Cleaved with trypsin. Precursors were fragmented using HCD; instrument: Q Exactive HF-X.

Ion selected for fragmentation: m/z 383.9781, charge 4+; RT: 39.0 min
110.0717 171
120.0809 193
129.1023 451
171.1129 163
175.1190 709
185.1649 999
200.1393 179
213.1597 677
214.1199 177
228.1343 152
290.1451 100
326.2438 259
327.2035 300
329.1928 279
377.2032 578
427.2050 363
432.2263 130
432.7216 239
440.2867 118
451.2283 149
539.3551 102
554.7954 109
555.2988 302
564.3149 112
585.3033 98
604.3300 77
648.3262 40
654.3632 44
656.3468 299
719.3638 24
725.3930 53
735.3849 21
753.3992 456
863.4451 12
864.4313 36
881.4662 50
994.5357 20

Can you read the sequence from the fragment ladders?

The 4+ precursor ion, m/z 383.9781, has neutral mass 1531.883 Da.

y series read C-terminus first; origin at water plus a proton (19.018):
y1 175.1190: +156.1012 = R
y2 290.1451: +115.0261 = D
y3 427.2050: +137.0599 = H
y4 555.2988: +128.0938 = K
y5 656.3468: +101.0480 = T
y6 753.3992: +97.0524 = P
y7 881.4662: +128.0670 = Q
y8 994.5357: +113.0695 = L/I
From the last y ion to the whole peptide (MH+): 538.35 = a gap, not read here

From the N-terminus, the b series, with one proton (1.007) as its origin:
b2 213.1597: +212.1524 = a gap consistent with L/I + V
b3 326.2438: +113.0841 = L/I
b5 539.3551: +213.1113 = a gap consistent with G + R, or N + V

These singly charged ions give only part of the sequence: {212.1524}L{213.1113}LQPTKHDR. Any L could be I.

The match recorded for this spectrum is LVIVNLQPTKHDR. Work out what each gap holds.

212.1524 = LV (calculated 212.152)
213.1113 = VN (calculated 213.111)
The peptide's calculated mass is 1531.883 Da.

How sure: 99%
Fragment assignments: 185.1649 a2 | 175.1190 y1 | 213.1597 b2 | 377.2032 y6 2+ | 753.3992 y6 | 427.2050 y3 | 555.2988 y4 | 327.2035 int. IVN | 656.3468 y5 | 326.2438 b3 | 432.7216 y7-NH3 2+ | 200.1393 int. NL-CO | 214.1199 int. VN | 110.0717 immonium H | 228.1343 int. NL | 432.2263 y7-H2O 2+ | 440.2867 int. IVNL | 554.7954 y9 2+ | 539.3551 b5 | 290.1451 y2 | 604.3300 y10 2+ | 881.4662 y7 | 864.4313 y7-NH3 | 735.3849 y6-H2O | 994.5357 y8 | 863.4451 y7-H2O